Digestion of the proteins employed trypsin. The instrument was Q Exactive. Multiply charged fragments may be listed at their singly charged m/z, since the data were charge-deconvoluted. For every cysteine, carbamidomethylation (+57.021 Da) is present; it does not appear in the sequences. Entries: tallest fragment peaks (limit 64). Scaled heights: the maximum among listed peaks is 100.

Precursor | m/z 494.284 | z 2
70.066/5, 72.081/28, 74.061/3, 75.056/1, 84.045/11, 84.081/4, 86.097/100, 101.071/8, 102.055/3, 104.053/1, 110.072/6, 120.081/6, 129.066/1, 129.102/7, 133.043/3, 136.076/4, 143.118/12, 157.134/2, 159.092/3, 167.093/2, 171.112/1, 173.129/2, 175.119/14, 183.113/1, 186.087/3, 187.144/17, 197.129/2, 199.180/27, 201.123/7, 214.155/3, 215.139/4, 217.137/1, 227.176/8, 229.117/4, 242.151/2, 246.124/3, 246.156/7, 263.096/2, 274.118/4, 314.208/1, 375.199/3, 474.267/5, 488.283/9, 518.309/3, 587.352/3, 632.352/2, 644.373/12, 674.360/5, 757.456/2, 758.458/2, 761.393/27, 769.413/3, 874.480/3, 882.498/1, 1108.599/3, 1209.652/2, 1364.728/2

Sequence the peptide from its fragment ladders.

The neutral mass of the precursor (m/z 494.284, 2+) is 986.553 Da.

The y-ion series, read from the C-terminus, with a start of 19.018 (water plus a proton):
y1 175.119: +156.101 = R
y2 246.156: +71.037 = A
y3 375.199: +129.043 = E
y4 488.283: +113.084 = L/I
y5 674.360: +186.077 = W
y6 761.393: +87.033 = S
y7 874.480: +113.087 = L/I
The last y ion falls 113.08 short of MH+, which corresponds to L/I

b ladder, read from the N-terminal end, beginning with a proton (1.007):
b2 227.176: +226.169 = perhaps L/I + L/I
b3 314.208: +87.032 = S

The peptide comes out as LLSWLEAR, calculated mass 986.555 Da. The mass differences alone cannot distinguish L from I.

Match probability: 0.99
Peak labels:
175.119: y1
246.156: y2
375.199: y3
488.283: y4
674.360: y5
761.393: y6
874.480: y7
227.176: b2
314.208: b3
199.180: a2
173.129: internal-LS-CO
183.113: internal-LS-H2O
201.123: internal-LS
246.124: internal-SW-CO
274.118: internal-SW
84.045: Imm-E-H2O
86.097: Imm-L/I
102.055: Imm-E
159.092: Imm-W